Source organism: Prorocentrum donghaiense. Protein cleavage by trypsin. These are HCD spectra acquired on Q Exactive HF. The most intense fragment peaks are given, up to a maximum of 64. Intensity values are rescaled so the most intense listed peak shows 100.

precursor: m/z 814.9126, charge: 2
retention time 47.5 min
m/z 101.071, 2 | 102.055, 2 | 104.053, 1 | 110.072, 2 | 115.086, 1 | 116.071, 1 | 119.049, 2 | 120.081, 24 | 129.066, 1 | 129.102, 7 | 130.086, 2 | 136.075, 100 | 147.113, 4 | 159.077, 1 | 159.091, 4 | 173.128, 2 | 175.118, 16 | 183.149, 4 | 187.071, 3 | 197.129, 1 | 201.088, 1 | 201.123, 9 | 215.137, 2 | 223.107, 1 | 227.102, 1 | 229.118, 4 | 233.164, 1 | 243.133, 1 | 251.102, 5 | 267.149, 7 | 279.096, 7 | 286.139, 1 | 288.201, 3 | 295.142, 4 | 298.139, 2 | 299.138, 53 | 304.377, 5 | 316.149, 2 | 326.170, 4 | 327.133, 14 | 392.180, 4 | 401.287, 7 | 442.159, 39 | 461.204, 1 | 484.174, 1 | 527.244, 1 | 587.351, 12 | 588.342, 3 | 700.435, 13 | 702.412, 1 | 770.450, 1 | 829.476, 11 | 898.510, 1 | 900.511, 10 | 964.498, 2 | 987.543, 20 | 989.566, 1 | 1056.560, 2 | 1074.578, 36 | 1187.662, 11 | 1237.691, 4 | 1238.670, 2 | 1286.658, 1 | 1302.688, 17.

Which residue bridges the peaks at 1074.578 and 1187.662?
The gap amounts to 113.084; the matching residue is leucine or isoleucine (L/I) at residue mass 113.084.

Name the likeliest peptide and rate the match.
YYDLSSAEIGELIR, 99%

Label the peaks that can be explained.
102.06 = immonium E, 136.08 = immonium Y, 159.08 = internal SA, 173.13 = internal LS-CO, 175.12 = y1+, 187.07 = internal GE, 201.09 = internal AE, 201.12 = internal LS, 215.14 = internal EI-CO, 229.12 = internal DL, 243.13 = internal EI, 251.10 = internal YD-CO, 279.10 = internal YD, 288.20 = y2+, 298.14 = internal DLS-H2O, 299.14 = a2+, 316.15 = internal DLS, 327.13 = b2+, 392.18 = internal YDL, 401.29 = y3+, 442.16 = b3+, 587.35 = y5+, 700.44 = y6+, 829.48 = y7+, 900.51 = y8+, 987.54 = y9+, 1056.56 = y10-H2O+, 1074.58 = y10+, 1187.66 = y11+, 1302.69 = y12+